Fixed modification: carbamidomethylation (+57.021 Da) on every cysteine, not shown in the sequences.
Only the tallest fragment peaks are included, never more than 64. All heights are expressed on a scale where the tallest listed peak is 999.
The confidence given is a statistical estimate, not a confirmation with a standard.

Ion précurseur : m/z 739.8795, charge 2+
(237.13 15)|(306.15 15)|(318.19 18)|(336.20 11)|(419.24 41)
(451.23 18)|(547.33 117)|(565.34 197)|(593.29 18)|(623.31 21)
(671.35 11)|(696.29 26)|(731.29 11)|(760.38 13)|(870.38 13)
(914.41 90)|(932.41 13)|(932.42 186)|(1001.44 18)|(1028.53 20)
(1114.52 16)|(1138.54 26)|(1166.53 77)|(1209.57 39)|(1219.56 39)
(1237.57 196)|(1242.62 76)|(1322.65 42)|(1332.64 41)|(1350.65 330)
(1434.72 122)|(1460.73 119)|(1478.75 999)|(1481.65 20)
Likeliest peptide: unassigned

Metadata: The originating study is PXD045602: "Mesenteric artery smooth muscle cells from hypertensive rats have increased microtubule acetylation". The sample under study is from Rattus norvegicus. Conditions of this sample: material: mesenteric artery; extract: anti-acetylated tubulin immunoprecipitation, trypsin and Glu-C digest. Digest: trypsin. Data were collected on timsTOF Pro. Fragment peaks have been charge-reduced to 1+ wherever their charge could be determined.